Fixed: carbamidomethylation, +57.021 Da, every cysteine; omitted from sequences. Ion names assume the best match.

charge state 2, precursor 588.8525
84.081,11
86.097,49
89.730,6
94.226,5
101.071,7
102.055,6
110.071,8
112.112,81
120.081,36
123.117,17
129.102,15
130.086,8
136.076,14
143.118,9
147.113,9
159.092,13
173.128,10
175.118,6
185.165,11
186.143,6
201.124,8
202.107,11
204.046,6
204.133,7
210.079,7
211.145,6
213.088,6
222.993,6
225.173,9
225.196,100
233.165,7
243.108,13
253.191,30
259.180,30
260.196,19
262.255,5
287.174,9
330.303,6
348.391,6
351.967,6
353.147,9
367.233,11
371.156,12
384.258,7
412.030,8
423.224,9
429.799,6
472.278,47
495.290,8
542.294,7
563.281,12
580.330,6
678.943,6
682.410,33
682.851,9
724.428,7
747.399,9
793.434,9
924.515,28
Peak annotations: 147.113 y(1); 260.196 y(2); 472.278 y(4); 682.410 y(6); 924.515 y(8); 253.191 b(2); 367.233 b(3); 495.290 b(4); 129.102 y(1)-H2O; 130.086 y(1)-NH3; 793.434 y(7)-NH3; 112.112 a(1); 225.196 a(2); 580.330 parent-NH3++; 211.145 internal PL; 213.088 internal PD; 243.108 internal NQ; 423.224 internal PLPD; 84.081 Imm-K-NH3; 86.097 Imm-L/I; 101.071 Imm-Q
Plausible peptides:
  (+26)-LINQPLPDLK [0.85]
Modifications: an acetaldehyde adduct on the N-terminus
Share of listed intensity explained: 58%
Taxon: Mus musculus

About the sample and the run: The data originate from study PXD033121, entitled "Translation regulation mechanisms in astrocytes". The sample material stems from Mus musculus. Cleavage enzyme: trypsin. Tandem mass spectra were obtained on Q Exactive HF by means of HCD fragmentation.